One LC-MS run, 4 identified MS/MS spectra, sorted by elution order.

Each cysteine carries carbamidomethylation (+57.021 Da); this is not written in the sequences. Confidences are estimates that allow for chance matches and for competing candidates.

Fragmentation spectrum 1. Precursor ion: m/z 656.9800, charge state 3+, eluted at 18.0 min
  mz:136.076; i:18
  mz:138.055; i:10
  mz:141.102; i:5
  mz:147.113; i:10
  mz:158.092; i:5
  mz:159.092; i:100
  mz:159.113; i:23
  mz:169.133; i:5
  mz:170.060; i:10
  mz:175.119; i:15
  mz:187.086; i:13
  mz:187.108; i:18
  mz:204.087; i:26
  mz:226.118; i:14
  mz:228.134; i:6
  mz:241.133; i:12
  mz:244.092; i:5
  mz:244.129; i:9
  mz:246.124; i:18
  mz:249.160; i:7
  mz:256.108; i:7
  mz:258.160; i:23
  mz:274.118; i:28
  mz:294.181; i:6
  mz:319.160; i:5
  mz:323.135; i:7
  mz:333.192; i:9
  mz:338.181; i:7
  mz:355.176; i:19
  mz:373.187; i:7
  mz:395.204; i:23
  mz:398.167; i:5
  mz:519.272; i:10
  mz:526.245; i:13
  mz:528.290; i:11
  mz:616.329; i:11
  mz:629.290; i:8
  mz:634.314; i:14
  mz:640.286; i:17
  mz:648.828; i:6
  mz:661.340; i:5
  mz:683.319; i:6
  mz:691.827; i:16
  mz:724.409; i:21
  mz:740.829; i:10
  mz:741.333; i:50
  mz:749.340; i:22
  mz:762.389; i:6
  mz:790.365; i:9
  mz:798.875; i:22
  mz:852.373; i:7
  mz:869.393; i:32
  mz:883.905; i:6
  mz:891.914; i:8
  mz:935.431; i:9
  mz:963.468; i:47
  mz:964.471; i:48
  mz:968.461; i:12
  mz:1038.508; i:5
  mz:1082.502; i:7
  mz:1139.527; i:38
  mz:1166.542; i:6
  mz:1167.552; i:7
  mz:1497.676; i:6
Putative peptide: VSWVDDKGNVQTNMGYR 0.99
What each peak is:
  mz:136.076; i:18; assignment:Y immonium
  mz:138.055; i:10; assignment:none
  mz:141.102; i:5; assignment:none
  mz:147.113; i:10; assignment:none
  mz:158.092; i:5; assignment:y1-NH3
  mz:159.092; i:100; assignment:W immonium
  mz:159.113; i:23; assignment:a2
  mz:169.133; i:5; assignment:none
  mz:170.060; i:10; assignment:none
  mz:175.119; i:15; assignment:y1
  mz:187.086; i:13; assignment:none
  mz:187.108; i:18; assignment:b2
  mz:204.087; i:26; assignment:none
  mz:226.118; i:14; assignment:none
  mz:228.134; i:6; assignment:internal VQ
  mz:241.133; i:12; assignment:none
  mz:244.092; i:5; assignment:none
  mz:244.129; i:9; assignment:internal DK
  mz:246.124; i:18; assignment:internal SW-CO
  mz:249.160; i:7; assignment:none
  mz:256.108; i:7; assignment:internal SW-H2O
  mz:258.160; i:23; assignment:none
  mz:274.118; i:28; assignment:internal SW
  mz:294.181; i:6; assignment:none
  mz:319.160; i:5; assignment:none
  mz:323.135; i:7; assignment:none
  mz:333.192; i:9; assignment:none
  mz:338.181; i:7; assignment:y2
  mz:355.176; i:19; assignment:b3-H2O
  mz:373.187; i:7; assignment:b3
  mz:395.204; i:23; assignment:y3
  mz:398.167; i:5; assignment:none
  mz:519.272; i:10; assignment:none
  mz:526.245; i:13; assignment:y4
  mz:528.290; i:11; assignment:none
  mz:616.329; i:11; assignment:none
  mz:629.290; i:8; assignment:none
  mz:634.314; i:14; assignment:y11++
  mz:640.286; i:17; assignment:y5
  mz:648.828; i:6; assignment:none
  mz:661.340; i:5; assignment:none
  mz:683.319; i:6; assignment:y12-NH3++
  mz:691.827; i:16; assignment:y12++
  mz:724.409; i:21; assignment:none
  mz:740.829; i:10; assignment:y13-NH3++
  mz:741.333; i:50; assignment:y6
  mz:749.340; i:22; assignment:y13++
  mz:762.389; i:6; assignment:none
  mz:790.365; i:9; assignment:y14-NH3++
  mz:798.875; i:22; assignment:y14++
  mz:852.373; i:7; assignment:y7-NH3
  mz:869.393; i:32; assignment:y7
  mz:883.905; i:6; assignment:none
  mz:891.914; i:8; assignment:y15++
  mz:935.431; i:9; assignment:y16++
  mz:963.468; i:47; assignment:none
  mz:964.471; i:48; assignment:none
  mz:968.461; i:12; assignment:y8
  mz:1038.508; i:5; assignment:none
  mz:1082.502; i:7; assignment:y9
  mz:1139.527; i:38; assignment:y10
  mz:1166.542; i:6; assignment:none
  mz:1167.552; i:7; assignment:none
  mz:1497.676; i:6; assignment:y13

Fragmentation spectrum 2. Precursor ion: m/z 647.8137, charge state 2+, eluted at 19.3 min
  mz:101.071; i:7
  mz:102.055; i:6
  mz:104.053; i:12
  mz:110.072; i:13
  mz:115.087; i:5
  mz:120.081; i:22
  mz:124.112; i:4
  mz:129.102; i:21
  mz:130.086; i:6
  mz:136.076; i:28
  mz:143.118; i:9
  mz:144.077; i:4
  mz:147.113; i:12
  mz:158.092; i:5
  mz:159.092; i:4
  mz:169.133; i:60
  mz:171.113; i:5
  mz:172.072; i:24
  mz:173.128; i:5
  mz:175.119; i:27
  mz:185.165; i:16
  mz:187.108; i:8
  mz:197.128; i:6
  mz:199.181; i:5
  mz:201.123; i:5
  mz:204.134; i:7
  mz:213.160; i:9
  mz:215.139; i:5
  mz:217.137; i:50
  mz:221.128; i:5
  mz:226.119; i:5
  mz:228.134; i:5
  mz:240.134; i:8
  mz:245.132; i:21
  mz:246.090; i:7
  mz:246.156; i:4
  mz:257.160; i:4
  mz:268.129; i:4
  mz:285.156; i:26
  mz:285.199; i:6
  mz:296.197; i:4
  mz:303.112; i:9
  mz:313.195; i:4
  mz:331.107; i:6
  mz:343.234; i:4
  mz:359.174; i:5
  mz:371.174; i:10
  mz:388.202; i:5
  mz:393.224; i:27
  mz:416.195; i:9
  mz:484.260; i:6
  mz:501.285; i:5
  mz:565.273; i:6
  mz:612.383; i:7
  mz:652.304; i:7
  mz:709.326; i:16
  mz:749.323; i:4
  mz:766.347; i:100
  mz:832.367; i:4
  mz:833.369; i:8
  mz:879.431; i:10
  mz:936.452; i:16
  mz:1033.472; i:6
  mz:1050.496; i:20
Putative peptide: LMNGIGGSGDFAR 0.99
What each peak is:
  mz:101.071; i:7; assignment:none
  mz:102.055; i:6; assignment:none
  mz:104.053; i:12; assignment:M immonium
  mz:110.072; i:13; assignment:none
  mz:115.087; i:5; assignment:none
  mz:120.081; i:22; assignment:F immonium
  mz:124.112; i:4; assignment:none
  mz:129.102; i:21; assignment:none
  mz:130.086; i:6; assignment:none
  mz:136.076; i:28; assignment:none
  mz:143.118; i:9; assignment:internal GI-CO
  mz:144.077; i:4; assignment:internal NG-CO
  mz:147.113; i:12; assignment:none
  mz:158.092; i:5; assignment:y1-NH3
  mz:159.092; i:4; assignment:none
  mz:169.133; i:60; assignment:none
  mz:171.113; i:5; assignment:internal GI
  mz:172.072; i:24; assignment:internal NG
  mz:173.128; i:5; assignment:none
  mz:175.119; i:27; assignment:y1
  mz:185.165; i:16; assignment:none
  mz:187.108; i:8; assignment:none
  mz:197.128; i:6; assignment:none
  mz:199.181; i:5; assignment:none
  mz:201.123; i:5; assignment:none
  mz:204.134; i:7; assignment:none
  mz:213.160; i:9; assignment:none
  mz:215.139; i:5; assignment:none
  mz:217.137; i:50; assignment:a2
  mz:221.128; i:5; assignment:none
  mz:226.119; i:5; assignment:none
  mz:228.134; i:5; assignment:internal GIG
  mz:240.134; i:8; assignment:none
  mz:245.132; i:21; assignment:b2
  mz:246.090; i:7; assignment:internal MN
  mz:246.156; i:4; assignment:y2
  mz:257.160; i:4; assignment:none
  mz:268.129; i:4; assignment:none
  mz:285.156; i:26; assignment:internal NGI
  mz:285.199; i:6; assignment:none
  mz:296.197; i:4; assignment:none
  mz:303.112; i:9; assignment:internal MNG
  mz:313.195; i:4; assignment:none
  mz:331.107; i:6; assignment:none
  mz:343.234; i:4; assignment:none
  mz:359.174; i:5; assignment:b3
  mz:371.174; i:10; assignment:none
  mz:388.202; i:5; assignment:a4
  mz:393.224; i:27; assignment:y3
  mz:416.195; i:9; assignment:b4
  mz:484.260; i:6; assignment:none
  mz:501.285; i:5; assignment:none
  mz:565.273; i:6; assignment:y5
  mz:612.383; i:7; assignment:none
  mz:652.304; i:7; assignment:y6
  mz:709.326; i:16; assignment:y7
  mz:749.323; i:4; assignment:y8-NH3
  mz:766.347; i:100; assignment:y8
  mz:832.367; i:4; assignment:none
  mz:833.369; i:8; assignment:none
  mz:879.431; i:10; assignment:y9
  mz:936.452; i:16; assignment:y10
  mz:1033.472; i:6; assignment:y11-NH3
  mz:1050.496; i:20; assignment:y11

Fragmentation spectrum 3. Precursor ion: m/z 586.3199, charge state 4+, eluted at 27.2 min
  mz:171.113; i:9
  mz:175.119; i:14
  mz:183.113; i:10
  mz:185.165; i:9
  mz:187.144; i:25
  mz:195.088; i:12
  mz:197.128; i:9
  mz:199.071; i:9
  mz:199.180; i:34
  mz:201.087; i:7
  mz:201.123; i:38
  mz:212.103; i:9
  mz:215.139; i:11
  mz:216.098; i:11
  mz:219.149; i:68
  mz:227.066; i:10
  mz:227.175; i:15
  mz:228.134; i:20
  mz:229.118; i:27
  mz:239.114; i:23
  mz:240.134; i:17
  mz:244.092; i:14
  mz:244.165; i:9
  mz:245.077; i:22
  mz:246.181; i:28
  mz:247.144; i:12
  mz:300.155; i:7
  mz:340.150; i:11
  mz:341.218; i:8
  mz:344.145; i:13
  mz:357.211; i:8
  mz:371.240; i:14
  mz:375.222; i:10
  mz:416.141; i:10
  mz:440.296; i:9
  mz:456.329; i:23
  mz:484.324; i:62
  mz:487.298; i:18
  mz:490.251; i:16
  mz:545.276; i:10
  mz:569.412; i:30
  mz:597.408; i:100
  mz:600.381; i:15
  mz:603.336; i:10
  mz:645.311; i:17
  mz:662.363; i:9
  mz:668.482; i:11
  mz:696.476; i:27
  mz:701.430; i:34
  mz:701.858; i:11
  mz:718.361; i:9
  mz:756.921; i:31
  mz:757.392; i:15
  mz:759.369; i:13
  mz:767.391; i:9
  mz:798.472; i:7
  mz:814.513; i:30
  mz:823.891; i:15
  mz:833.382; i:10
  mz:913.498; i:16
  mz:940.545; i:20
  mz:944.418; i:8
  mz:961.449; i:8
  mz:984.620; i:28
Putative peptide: RLTILVEDLAEKQDDIDEVK 0.99
What each peak is:
  mz:171.113; i:9; assignment:none
  mz:175.119; i:14; assignment:none
  mz:183.113; i:10; assignment:none
  mz:185.165; i:9; assignment:none
  mz:187.144; i:25; assignment:none
  mz:195.088; i:12; assignment:none
  mz:197.128; i:9; assignment:none
  mz:199.071; i:9; assignment:none
  mz:199.180; i:34; assignment:none
  mz:201.087; i:7; assignment:none
  mz:201.123; i:38; assignment:none
  mz:212.103; i:9; assignment:none
  mz:215.139; i:11; assignment:none
  mz:216.098; i:11; assignment:none
  mz:219.149; i:68; assignment:none
  mz:227.066; i:10; assignment:none
  mz:227.175; i:15; assignment:none
  mz:228.134; i:20; assignment:none
  mz:229.118; i:27; assignment:none
  mz:239.114; i:23; assignment:none
  mz:240.134; i:17; assignment:none
  mz:244.092; i:14; assignment:none
  mz:244.165; i:9; assignment:none
  mz:245.077; i:22; assignment:none
  mz:246.181; i:28; assignment:y2
  mz:247.144; i:12; assignment:none
  mz:300.155; i:7; assignment:internal DLA
  mz:340.150; i:11; assignment:none
  mz:341.218; i:8; assignment:none
  mz:344.145; i:13; assignment:internal VED
  mz:357.211; i:8; assignment:y3-H2O
  mz:371.240; i:14; assignment:b3
  mz:375.222; i:10; assignment:y3
  mz:416.141; i:10; assignment:none
  mz:440.296; i:9; assignment:none
  mz:456.329; i:23; assignment:a4
  mz:484.324; i:62; assignment:b4
  mz:487.298; i:18; assignment:none
  mz:490.251; i:16; assignment:y4
  mz:545.276; i:10; assignment:y9++
  mz:569.412; i:30; assignment:a5
  mz:597.408; i:100; assignment:b5
  mz:600.381; i:15; assignment:none
  mz:603.336; i:10; assignment:y5
  mz:645.311; i:17; assignment:y11++
  mz:662.363; i:9; assignment:none
  mz:668.482; i:11; assignment:a6
  mz:696.476; i:27; assignment:b6
  mz:701.430; i:34; assignment:none
  mz:701.858; i:11; assignment:y12++
  mz:718.361; i:9; assignment:y6
  mz:756.921; i:31; assignment:none
  mz:757.392; i:15; assignment:none
  mz:759.369; i:13; assignment:y13++
  mz:767.391; i:9; assignment:none
  mz:798.472; i:7; assignment:none
  mz:814.513; i:30; assignment:none
  mz:823.891; i:15; assignment:y14++
  mz:833.382; i:10; assignment:y7
  mz:913.498; i:16; assignment:none
  mz:940.545; i:20; assignment:b8
  mz:944.418; i:8; assignment:y8-NH3
  mz:961.449; i:8; assignment:y8
  mz:984.620; i:28; assignment:none

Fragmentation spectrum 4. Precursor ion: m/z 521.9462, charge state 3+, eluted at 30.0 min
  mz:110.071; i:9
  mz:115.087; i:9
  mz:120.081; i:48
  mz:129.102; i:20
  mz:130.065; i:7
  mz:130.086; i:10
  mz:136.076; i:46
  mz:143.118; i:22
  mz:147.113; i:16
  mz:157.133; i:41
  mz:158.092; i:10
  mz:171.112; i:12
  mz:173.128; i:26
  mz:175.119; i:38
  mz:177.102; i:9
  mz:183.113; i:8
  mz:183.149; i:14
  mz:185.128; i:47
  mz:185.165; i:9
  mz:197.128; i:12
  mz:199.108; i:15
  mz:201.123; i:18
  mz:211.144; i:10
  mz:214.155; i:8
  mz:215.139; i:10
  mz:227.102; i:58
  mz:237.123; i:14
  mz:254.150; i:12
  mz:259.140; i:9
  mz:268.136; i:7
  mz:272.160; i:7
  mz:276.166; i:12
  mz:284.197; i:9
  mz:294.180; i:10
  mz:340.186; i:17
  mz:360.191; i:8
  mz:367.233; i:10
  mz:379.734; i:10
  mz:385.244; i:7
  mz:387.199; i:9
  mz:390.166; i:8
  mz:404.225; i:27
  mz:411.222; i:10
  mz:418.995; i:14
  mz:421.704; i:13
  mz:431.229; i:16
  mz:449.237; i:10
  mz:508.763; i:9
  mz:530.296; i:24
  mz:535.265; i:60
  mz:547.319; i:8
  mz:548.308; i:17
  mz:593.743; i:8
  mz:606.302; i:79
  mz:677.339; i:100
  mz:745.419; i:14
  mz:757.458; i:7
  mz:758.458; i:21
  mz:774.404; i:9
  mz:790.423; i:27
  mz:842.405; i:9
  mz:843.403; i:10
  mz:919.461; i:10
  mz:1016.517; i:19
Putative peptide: LAVTYPEIAAMQTR 0.99
What each peak is:
  mz:110.071; i:9; assignment:none
  mz:115.087; i:9; assignment:none
  mz:120.081; i:48; assignment:none
  mz:129.102; i:20; assignment:none
  mz:130.065; i:7; assignment:none
  mz:130.086; i:10; assignment:none
  mz:136.076; i:46; assignment:Y immonium
  mz:143.118; i:22; assignment:internal AV-CO
  mz:147.113; i:16; assignment:none
  mz:157.133; i:41; assignment:a2
  mz:158.092; i:10; assignment:y1-NH3
  mz:171.112; i:12; assignment:internal AV
  mz:173.128; i:26; assignment:internal VT-CO
  mz:175.119; i:38; assignment:y1
  mz:177.102; i:9; assignment:none
  mz:183.113; i:8; assignment:internal VT-H2O
  mz:183.149; i:14; assignment:none
  mz:185.128; i:47; assignment:b2
  mz:185.165; i:9; assignment:none
  mz:197.128; i:12; assignment:none
  mz:199.108; i:15; assignment:internal PE-CO
  mz:201.123; i:18; assignment:internal VT
  mz:211.144; i:10; assignment:none
  mz:214.155; i:8; assignment:none
  mz:215.139; i:10; assignment:none
  mz:227.102; i:58; assignment:internal PE
  mz:237.123; i:14; assignment:none
  mz:254.150; i:12; assignment:internal AVT-H2O
  mz:259.140; i:9; assignment:y2-NH3
  mz:268.136; i:7; assignment:y4++
  mz:272.160; i:7; assignment:internal AVT
  mz:276.166; i:12; assignment:y2
  mz:284.197; i:9; assignment:b3
  mz:294.180; i:10; assignment:none
  mz:340.186; i:17; assignment:internal PEI
  mz:360.191; i:8; assignment:none
  mz:367.233; i:10; assignment:b4-H2O
  mz:379.734; i:10; assignment:none
  mz:385.244; i:7; assignment:b4
  mz:387.199; i:9; assignment:y3-NH3
  mz:390.166; i:8; assignment:internal YPE
  mz:404.225; i:27; assignment:y3
  mz:411.222; i:10; assignment:internal PEIA
  mz:418.995; i:14; assignment:none
  mz:421.704; i:13; assignment:none
  mz:431.229; i:16; assignment:none
  mz:449.237; i:10; assignment:none
  mz:508.763; i:9; assignment:y9++
  mz:530.296; i:24; assignment:b5-H2O
  mz:535.265; i:60; assignment:y4
  mz:547.319; i:8; assignment:none
  mz:548.308; i:17; assignment:b5
  mz:593.743; i:8; assignment:none
  mz:606.302; i:79; assignment:y5
  mz:677.339; i:100; assignment:y6
  mz:745.419; i:14; assignment:none
  mz:757.458; i:7; assignment:none
  mz:758.458; i:21; assignment:none
  mz:774.404; i:9; assignment:b7
  mz:790.423; i:27; assignment:y7
  mz:842.405; i:9; assignment:none
  mz:843.403; i:10; assignment:none
  mz:919.461; i:10; assignment:y8
  mz:1016.517; i:19; assignment:y9

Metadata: Proteins were digested with trypsin. Fragmentation was carried out by HCD, with Q Exactive as the instrument.